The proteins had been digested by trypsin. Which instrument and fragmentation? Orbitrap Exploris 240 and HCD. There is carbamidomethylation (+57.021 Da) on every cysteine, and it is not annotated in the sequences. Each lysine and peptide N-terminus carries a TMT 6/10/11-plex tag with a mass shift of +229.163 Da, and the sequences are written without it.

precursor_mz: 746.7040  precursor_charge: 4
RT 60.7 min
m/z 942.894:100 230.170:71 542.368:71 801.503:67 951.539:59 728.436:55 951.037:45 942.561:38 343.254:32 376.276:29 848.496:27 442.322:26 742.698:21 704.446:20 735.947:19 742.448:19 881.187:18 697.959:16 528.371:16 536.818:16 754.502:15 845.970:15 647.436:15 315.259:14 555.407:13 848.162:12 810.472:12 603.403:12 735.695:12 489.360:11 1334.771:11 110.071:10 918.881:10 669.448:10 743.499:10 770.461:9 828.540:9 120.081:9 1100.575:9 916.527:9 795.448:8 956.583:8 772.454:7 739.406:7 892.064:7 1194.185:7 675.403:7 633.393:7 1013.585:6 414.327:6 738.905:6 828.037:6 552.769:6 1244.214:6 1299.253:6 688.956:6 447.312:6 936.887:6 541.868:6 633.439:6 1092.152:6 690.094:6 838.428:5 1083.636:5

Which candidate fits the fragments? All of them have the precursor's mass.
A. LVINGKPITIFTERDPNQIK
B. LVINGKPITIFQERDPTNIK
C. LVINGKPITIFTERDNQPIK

LVINGKPITIFQERDPTNIK, candidate B.

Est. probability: 99%
Assignments: imm(F) (120.081); tag ion (230.170); a1+ (315.259); b1+ (343.254); y1+ (376.276); a2+ (414.327); b2+ (442.322); y2+ (489.360); y7++ (536.818); b6++ (542.368); b3+ (555.407); y3+ (603.403); b8++ (647.436); b4+ (669.448); b9-H2O++ (688.956); b14+++ (690.094); b9++ (697.959); y4+ (704.446); b15+++ (728.436); y10++ (738.905); y10++ 13C (739.406); prec-NH3++++ (742.448); prec-NH3++++ 13C (742.698); b10++ (754.502); y16+++ (772.454); y11++ (795.448); y5+ (801.503); y17+++ (810.472); b11++ (828.037); b11++ 13C (828.540); y12++ (845.970); y18+++ (848.162); y18+++ 13C (848.496); y19+++ (881.187); b12++ (892.064); y6+ (916.527); y14++ (951.037); y14++ 13C (951.539); b13++ (956.583); b15-NH3++ (1083.636); b15++ (1092.152)